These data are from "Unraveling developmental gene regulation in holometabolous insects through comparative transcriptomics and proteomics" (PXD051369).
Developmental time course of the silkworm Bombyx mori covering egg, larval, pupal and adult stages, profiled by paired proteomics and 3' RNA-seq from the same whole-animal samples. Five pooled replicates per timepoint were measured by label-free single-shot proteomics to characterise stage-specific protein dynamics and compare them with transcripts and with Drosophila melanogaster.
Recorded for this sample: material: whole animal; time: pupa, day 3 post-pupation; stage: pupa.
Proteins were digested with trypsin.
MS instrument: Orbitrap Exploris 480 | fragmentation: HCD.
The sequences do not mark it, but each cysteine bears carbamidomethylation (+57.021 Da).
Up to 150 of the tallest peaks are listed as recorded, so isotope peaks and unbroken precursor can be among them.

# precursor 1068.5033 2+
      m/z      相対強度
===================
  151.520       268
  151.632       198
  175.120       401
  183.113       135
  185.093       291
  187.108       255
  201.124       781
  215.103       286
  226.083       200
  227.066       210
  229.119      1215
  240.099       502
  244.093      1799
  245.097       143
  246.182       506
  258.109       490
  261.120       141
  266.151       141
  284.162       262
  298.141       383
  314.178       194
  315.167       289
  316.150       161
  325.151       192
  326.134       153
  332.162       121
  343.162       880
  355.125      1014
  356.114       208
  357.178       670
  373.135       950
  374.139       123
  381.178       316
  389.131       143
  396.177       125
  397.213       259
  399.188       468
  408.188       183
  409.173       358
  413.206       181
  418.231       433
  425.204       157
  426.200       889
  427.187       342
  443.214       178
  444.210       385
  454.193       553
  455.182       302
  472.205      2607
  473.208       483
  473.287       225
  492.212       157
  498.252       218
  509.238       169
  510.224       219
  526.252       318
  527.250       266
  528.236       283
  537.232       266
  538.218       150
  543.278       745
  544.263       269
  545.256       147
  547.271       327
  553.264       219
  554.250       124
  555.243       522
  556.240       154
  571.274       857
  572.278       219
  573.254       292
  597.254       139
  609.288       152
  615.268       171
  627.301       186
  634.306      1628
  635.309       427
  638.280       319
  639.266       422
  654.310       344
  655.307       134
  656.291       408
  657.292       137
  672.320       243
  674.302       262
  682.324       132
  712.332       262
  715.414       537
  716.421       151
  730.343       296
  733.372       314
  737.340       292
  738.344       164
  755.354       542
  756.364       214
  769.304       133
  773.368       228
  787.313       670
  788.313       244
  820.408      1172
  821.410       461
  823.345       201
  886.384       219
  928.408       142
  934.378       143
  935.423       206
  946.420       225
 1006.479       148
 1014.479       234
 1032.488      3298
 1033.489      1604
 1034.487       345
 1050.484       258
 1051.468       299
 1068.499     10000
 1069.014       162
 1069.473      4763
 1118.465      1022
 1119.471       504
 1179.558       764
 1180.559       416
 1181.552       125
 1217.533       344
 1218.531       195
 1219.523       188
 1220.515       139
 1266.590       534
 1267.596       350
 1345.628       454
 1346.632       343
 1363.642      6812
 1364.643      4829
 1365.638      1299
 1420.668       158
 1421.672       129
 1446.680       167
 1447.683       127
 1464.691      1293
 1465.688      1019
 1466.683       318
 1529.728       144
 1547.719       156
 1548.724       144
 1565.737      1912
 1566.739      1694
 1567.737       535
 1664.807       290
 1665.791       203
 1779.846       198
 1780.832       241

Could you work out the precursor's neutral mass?
The m/z less the proton mass (1.00728), all multiplied by 2, is 2134.992 Da.

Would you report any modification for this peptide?
None to report.

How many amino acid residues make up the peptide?
Residues: 20.

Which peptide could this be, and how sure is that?
VEQDVTTPSFPDSVSEGDVK
Posterior probability: 0.99

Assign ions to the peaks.
246.182 is y2 | 418.231 is y4 | 547.271 is y5 | 634.306 is y6 | 733.372 is y7 | 820.408 is y8 | 1032.488 is y10 | 1179.558 is y11 | 1266.590 is y12 | 1363.642 is y13 | 682.324 is y13++ | 1464.691 is y14 | 1565.737 is y15 | 1664.807 is y16 | 1779.846 is y17 | 229.119 is b2 | 357.178 is b3 | 472.205 is b4 | 571.274 is b5 | 672.320 is b6 | 773.368 is b7 | 1014.479 is y10-H2O | 1345.628 is y13-H2O | 1446.680 is y14-H2O | 1547.719 is y15-H2O | 454.193 is b4-H2O | 455.182 is b4-NH3 | 553.264 is b5-H2O | 554.250 is b5-NH3 | 654.310 is b6-H2O | 755.354 is b7-H2O | 201.124 is a2 | 444.210 is a4 | 543.278 is a5 | 1068.499 is p++ | 185.093 is internal PS | 187.108 is internal SV | 215.103 is internal DV | 240.099 is internal EQ-H2O | 244.093 is internal QD | 258.109 is internal EQ | 298.141 is internal DVT-H2O | 316.150 is internal DVT | 332.162 is internal PSF | 343.162 is internal QDV | 355.125 is internal EQD-H2O | 373.135 is internal EQD | 389.131 is internal SEGD | 399.188 is internal PDSV | 615.268 is internal PDSVSE | 245.097 is internal QD iso1 | 374.139 is internal EQD iso1 | 473.208 is b4 iso1 | 572.278 is b5 iso1 | 635.309 is y6 iso1 | 655.307 is b6-H2O iso1 | 756.364 is b7-H2O iso1 | 821.410 is y8 iso1 | 1033.489 is y10 iso1 | 1034.487 is y10 iso2 | 1180.559 is y11 iso1 | 1267.596 is y12 iso1 | 1346.632 is y13-H2O iso1 | 1364.643 is y13 iso1 | 1365.638 is y13 iso2 | 1447.683 is y14-H2O iso1 | 1465.688 is y14 iso1 | 1466.683 is y14 iso2 | 1548.724 is y15-H2O iso1 | 1566.739 is y15 iso1 | 1567.737 is y15 iso2

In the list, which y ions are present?
y2, y4, y5, y6, y7, y8, y10, y11, y12, y13, y14, y15, y16 and y17.

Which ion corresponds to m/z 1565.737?
The peak at m/z 1565.737 is the ion y15, which here means the last 15 residues (TTPSFPDSVSEGDVK), charge 1+.